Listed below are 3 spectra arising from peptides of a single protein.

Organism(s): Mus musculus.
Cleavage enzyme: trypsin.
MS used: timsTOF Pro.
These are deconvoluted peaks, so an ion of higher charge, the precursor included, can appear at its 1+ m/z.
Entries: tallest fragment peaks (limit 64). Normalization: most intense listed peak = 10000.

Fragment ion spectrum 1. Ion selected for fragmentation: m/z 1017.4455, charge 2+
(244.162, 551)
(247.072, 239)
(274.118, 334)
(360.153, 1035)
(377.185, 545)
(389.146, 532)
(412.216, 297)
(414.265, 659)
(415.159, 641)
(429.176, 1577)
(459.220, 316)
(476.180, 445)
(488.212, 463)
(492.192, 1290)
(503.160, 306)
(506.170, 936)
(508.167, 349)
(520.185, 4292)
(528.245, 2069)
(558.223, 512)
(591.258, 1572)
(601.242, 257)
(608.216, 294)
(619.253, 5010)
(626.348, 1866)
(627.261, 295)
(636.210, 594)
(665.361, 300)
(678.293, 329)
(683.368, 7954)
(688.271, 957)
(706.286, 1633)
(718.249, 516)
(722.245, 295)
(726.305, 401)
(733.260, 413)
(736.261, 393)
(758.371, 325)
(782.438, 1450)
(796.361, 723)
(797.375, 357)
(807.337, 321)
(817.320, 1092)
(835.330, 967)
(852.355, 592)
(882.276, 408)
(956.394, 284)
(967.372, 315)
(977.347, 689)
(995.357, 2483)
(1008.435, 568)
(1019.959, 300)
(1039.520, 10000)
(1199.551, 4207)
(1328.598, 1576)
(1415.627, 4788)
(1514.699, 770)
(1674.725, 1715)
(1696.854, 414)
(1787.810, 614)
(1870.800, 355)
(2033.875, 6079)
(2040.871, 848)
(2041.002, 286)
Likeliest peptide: MDIC[Carbamidomethyl]VSEC[Carbamidomethyl]PC[Carbamidomethyl]VGPDGLPK
Est. probability: 99%
Marked peaks:
mz,ion
1039.520,y10+
683.368,y7+
2033.875,precursor+
619.253,b5+
1415.627,y13+
520.185,b4+
1199.551,y11+
995.357,b8+
626.348,y6+
1674.725,y15+
706.286,b6+
1328.598,y12+
591.258,a5+
782.438,y8+
492.192,a4+
817.320,b7-H2O+
360.153,b3+
835.330,b7+
688.271,b6-H2O+
1514.699,y14+
977.347,b8-H2O+
414.265,y4+
1787.810,y16+
1008.435,precursor-H2O++
244.162,y2+
389.146,internal-DIC[Carbamidomethyl]
488.212,internal-DIC[Carbamidomethyl]V
476.180,internal-C[Carbamidomethyl]VSE
274.118,internal-IC[Carbamidomethyl]
678.293,a6+
807.337,a7+
665.361,y7-H2O+
601.242,b5-H2O+
247.072,b2+

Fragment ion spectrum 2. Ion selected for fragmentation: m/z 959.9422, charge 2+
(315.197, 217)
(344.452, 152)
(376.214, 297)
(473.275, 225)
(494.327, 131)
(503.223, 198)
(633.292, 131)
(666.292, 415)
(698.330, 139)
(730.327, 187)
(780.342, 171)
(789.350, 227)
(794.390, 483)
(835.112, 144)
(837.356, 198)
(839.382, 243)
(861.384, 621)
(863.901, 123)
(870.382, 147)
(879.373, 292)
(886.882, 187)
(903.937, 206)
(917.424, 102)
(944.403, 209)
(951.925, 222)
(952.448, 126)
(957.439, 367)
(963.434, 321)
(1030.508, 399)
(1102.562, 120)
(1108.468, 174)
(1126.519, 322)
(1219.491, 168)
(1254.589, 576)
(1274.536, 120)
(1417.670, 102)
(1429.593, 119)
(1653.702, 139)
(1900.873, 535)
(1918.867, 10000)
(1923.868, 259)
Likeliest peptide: DKVC[Carbamidomethyl]YKYTNNC[Carbamidomethyl]PQTK
Est. probability: 99%
Marked peaks:
mz,ion
1918.867,precursor+
861.384,y7+
794.390,b6+
666.292,b5+
957.439,b7+
376.214,y3+
473.275,y4+
315.197,a3+
944.403,y8-H2O+
503.223,b4+
730.327,y6-NH3+
886.882,b14++
1108.468,y9-NH3+
780.342,y12-NH3++
1653.702,b13-H2O+
633.292,y5+
1429.593,b11-NH3+

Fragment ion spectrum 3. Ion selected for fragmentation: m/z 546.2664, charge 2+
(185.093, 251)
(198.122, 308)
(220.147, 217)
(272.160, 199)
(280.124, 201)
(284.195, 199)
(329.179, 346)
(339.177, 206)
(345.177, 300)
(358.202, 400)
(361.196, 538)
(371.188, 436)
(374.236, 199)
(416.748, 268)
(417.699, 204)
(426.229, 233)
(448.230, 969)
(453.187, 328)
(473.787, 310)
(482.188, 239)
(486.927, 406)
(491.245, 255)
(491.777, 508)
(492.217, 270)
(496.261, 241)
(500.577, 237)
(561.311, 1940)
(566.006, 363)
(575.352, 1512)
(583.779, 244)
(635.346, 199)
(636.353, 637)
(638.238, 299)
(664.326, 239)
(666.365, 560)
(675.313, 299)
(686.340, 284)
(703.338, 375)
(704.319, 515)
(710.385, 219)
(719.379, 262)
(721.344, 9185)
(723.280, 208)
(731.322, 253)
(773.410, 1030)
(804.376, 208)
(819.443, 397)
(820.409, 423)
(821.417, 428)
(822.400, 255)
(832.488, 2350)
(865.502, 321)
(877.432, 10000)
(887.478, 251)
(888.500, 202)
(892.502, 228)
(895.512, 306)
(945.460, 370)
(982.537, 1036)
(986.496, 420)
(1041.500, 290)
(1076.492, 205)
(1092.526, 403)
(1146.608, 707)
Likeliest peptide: DVGVC[Carbamidomethyl]LSWR
Est. probability: 99%
Marked peaks:
mz,ion
877.432,y7+
721.344,y5+
561.311,y4+
448.230,y3+
361.196,y2+
704.319,y5-NH3+
371.188,b4+
821.417,y6+ iso1
820.409,y6+
703.338,y5-H2O+

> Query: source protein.
Mucin-2 (Muc5b, E9Q5I3).